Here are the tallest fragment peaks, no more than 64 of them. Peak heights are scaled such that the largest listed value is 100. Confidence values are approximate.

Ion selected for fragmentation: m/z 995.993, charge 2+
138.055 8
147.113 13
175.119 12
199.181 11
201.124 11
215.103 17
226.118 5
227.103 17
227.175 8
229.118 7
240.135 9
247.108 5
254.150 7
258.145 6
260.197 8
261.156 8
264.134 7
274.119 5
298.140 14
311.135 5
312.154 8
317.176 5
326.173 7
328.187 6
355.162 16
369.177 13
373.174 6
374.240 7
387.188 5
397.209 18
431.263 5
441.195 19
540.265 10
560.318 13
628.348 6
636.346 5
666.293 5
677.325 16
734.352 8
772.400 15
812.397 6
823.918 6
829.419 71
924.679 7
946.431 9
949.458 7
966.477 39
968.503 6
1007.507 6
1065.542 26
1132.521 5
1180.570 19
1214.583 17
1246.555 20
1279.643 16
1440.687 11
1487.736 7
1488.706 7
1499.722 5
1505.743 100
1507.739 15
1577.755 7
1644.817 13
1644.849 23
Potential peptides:
1) VDLSAPEVDVHGPDWNLK (very high, 99%)
Chemical formula: C89H135N23O29 | Calculated monoisotopic mass: 1989.9796 Da | Matched intensity: 62% | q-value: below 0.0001
Assigned peaks:
- y1+, 147.113
- internal LS, 201.124
- b2+, 215.103
- internal PE, 227.103
- internal DL, 229.118
- y2+, 260.197
- internal APE, 298.140
- internal PEV, 326.173
- b3+, 328.187
- y3+, 374.240
- internal DLSA, 387.188
- b4-H2O+, 397.209
- internal PEVD, 441.195
- internal PEVDV, 540.265
- y4+, 560.318
- internal PEVDVH, 677.325
- y6+, 772.400
- y7-NH3+, 812.397
- y7+, 829.419
- y8-NH3+, 949.458
- y8+, 966.477
- b10-H2O+, 1007.507
- y9+, 1065.542
- y10+, 1180.570
- y11+, 1279.643
- y13-H2O+, 1487.736
- y13-NH3+, 1488.706
- y13+, 1505.743

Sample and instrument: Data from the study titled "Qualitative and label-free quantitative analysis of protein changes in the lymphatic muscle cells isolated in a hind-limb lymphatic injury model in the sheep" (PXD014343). Material from Ovis aries was analysed. Sample details: material: primary lymphatic muscle cells (cultured); medium: DMEM high glucose with 10% fetal bovine serum; pooling: cells pooled from three sheep by leg of origin. The protease here was trypsin. These spectra were measured on Q Exactive.